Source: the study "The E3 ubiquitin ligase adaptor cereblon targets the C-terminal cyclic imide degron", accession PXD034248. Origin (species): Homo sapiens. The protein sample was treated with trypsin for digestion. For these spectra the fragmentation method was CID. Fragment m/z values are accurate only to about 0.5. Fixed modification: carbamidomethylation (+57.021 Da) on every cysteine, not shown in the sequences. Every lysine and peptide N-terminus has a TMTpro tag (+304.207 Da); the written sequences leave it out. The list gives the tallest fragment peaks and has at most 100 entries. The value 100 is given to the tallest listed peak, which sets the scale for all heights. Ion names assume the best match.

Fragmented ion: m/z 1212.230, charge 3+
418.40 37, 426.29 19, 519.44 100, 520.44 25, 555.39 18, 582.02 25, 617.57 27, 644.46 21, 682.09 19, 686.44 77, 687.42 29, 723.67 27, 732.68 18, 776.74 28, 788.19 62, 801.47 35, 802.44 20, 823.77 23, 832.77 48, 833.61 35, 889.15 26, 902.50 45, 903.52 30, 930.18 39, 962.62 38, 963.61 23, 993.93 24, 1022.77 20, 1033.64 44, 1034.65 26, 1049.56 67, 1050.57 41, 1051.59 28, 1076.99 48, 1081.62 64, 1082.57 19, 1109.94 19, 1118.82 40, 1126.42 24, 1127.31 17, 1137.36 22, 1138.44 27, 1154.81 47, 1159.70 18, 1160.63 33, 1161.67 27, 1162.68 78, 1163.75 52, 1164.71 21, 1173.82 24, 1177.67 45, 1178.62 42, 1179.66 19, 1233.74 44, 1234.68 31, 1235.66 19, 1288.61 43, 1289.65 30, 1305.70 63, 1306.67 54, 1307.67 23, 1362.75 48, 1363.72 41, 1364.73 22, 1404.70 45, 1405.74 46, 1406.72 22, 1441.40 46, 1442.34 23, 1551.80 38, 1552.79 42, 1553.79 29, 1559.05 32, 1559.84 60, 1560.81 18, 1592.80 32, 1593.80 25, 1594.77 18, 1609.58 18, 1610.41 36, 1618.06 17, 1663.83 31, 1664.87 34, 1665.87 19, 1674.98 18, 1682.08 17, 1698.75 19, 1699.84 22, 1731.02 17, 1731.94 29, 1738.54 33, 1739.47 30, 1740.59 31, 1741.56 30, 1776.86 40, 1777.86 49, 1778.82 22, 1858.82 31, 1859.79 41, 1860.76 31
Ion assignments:
- y(3)+, 426.29
- y(4)+, 555.39
- y(5)+, 686.44
- y(6)+, 801.47
- y(7)+, 902.50
- y(8)+, 1049.56
- y(9)+, 1177.67
- y(10)+, 1305.70
- y(11)+, 1404.70
- y(12)+, 1551.80
- y(12)++, 776.74
- y(13)+, 1698.75
- y(14)+, 1858.82
- y(14)++, 930.18
- y(18)++, 1137.36
- y(26)++, 1559.05
- y(27)++, 1609.58
- b(1)+, 418.40
- b(2)+, 519.44
- b(6)+, 962.62
- b(7)+, 1033.64
- b(8)+, 1162.68
- b(8)++, 582.02
- b(9)+, 1233.74
- b(9)++, 617.57
- b(10)+, 1362.75
- b(12)+, 1592.80
- b(13)+, 1663.83
- b(14)++, 889.15
- b(27)++, 1731.02
- y(16)+++ or b(10)++, 682.09
- b(2)+ M+1, 520.44
- y(5)+ M+1, 687.42
- y(6)+ M+1, 802.44
- y(7)+ M+1, 903.52
- b(6)+ M+1, 963.61
- b(7)+ M+1, 1034.65
- y(8)+ M+1, 1050.57
- b(8)+ M+1, 1163.75
- y(9)+ M+1, 1178.62
- b(9)+ M+1, 1234.68
- y(10)+ M+1, 1306.67
- b(10)+ M+1, 1363.72
- y(11)+ M+1, 1405.74
- y(12)+ M+1, 1552.79
- b(12)+ M+1, 1593.80
- b(13)+ M+1, 1664.87
- y(13)+ M+1, 1699.84
- y(14)+ M+1, 1859.79
Sequence: LTPGCEAEAETEAICFFVQQFTDMEHNR - very strong
Modified residues: only the fixed ones
Formula: C150[13C]7H237N39[15N]2O52S3
Calculated mass: 3633.6499 Da
Explained intensity: 55%
Protein: Fatty acid synthase (FASN, P49327)
Location: 2355-2382
Protein's organism: Homo sapiens
Stretches of unproven order: P3-E6, T11-E12, H26-N27